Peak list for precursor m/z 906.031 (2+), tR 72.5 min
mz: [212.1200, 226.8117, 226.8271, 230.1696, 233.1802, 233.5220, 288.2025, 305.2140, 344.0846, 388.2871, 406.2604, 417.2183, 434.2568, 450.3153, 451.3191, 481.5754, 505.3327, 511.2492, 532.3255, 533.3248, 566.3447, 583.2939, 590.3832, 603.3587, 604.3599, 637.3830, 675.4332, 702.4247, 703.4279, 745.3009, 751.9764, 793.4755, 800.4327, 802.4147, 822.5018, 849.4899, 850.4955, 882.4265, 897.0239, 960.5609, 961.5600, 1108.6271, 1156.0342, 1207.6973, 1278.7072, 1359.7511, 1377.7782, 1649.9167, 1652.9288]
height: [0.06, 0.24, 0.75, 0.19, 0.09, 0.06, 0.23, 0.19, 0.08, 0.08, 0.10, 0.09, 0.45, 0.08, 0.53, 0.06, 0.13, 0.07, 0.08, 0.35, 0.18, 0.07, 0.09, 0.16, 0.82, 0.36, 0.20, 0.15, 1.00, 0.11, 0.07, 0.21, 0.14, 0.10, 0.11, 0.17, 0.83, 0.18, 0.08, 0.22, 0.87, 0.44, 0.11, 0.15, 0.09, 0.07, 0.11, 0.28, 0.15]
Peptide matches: {"(+304.21)-EVAVFPAGVADK(+304.21)": "99%"}
PTMs: a TMTpro tag on the N-terminus and a TMTpro tag on K12
Share of listed intensity explained: 62%
Bond coverage: 9 of 11
Observed mass: 1810.047 Da
Interpreted peaks:
451.3191	y1 +K(+304.21)
566.3447	y2 +D
637.3830	y3 +A
793.4755	y5 +GV
961.5600	y7 +PA
1108.6271	y8 +F
1207.6973	y9 +V
434.2568	b1 +(+304.21)-E
533.3248	b2 +V
604.3599	b3 +A
703.4279	b4 +V
850.4955	b5 +F
406.2604	a1
505.3327	a2
675.4332	a4
822.5018	a5
897.0239	parent-H2O^2
511.2492	internal PAGVAD
305.2140	cleaved tag

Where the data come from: Proteolysis was carried out with trypsin. MS instrument: Orbitrap Fusion Lumos.